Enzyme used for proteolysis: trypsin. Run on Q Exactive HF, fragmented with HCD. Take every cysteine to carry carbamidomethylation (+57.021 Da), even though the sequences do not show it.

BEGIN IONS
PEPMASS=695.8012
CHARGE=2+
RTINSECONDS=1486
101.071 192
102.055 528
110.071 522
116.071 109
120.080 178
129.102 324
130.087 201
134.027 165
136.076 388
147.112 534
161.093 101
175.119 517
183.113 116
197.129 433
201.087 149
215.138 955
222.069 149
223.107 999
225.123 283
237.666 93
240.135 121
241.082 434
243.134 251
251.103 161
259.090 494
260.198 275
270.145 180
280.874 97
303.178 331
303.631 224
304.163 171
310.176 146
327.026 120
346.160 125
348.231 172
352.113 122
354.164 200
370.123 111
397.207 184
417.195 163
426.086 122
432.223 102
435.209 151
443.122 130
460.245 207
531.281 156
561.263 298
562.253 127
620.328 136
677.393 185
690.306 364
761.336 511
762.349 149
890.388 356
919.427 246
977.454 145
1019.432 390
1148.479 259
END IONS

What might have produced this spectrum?
ELEEEAEEEQR (99%)

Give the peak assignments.
175.12 [y1+ +R], 303.18 [y2+ +Q], 432.22 [y3+ +E], 561.26 [y4+ +E], 690.31 [y5+ +E], 761.34 [y6+ +A], 890.39 [y7+ +E], 1019.43 [y8+ +E], 1148.48 [y9+ +E], 243.13 [b2+ +EL], 225.12 [b2-H2O+], 354.16 [b3-H2O+], 102.06 [a1+], 215.14 [a2+], 101.07 [immonium Q]

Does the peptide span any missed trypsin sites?
There are none.

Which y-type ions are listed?
y1, y2, y3, y4, y5, y6, y7, y8 and y9.

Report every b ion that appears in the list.
b2.

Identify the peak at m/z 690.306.
m/z 690.306 is y5+: the last 5 residues (EEEQR), charge 1+.